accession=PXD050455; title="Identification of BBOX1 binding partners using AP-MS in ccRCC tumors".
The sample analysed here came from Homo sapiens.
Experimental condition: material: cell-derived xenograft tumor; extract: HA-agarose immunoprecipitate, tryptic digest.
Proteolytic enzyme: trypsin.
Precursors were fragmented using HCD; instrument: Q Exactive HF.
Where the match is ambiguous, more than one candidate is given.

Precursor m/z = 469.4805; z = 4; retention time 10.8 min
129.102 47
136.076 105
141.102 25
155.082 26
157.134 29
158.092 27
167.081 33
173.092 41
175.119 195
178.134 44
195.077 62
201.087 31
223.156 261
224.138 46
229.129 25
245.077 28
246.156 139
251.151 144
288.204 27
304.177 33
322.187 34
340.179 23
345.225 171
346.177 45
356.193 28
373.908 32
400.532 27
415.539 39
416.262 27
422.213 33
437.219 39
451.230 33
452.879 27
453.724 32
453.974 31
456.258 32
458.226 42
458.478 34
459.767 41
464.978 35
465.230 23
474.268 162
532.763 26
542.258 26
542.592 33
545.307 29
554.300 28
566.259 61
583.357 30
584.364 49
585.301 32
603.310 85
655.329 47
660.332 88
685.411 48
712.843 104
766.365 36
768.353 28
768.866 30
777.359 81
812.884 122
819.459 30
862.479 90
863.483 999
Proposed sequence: HIAEDSDRK(+57.02)YEEVAR - 70%; else another sequence or form - 30%
Neutral mass: 1873.893 Da
Interpreted peaks:
175.119	y1
246.156	y2
345.225	y3
474.268	y4
603.310	y5
554.300	y8++
655.329	y10++
437.219	y10+++
712.843	y11++
777.359	y12++
812.884	y13++
542.258	y13+++
251.151	b2
322.187	b3
451.230	b4
566.259	b5
158.092	y1-NH3
229.129	y2-NH3
456.258	y4-H2O
585.301	y5-H2O
768.353	y12-H2O++
304.177	b3-H2O
223.156	a2
464.978	precursor-H2O++++
173.092	internal AE-CO
201.087	internal AE
245.077	internal ED
136.076	immonium Y
465.230	precursor-H2O++++ 13C
542.592	y13+++ 13C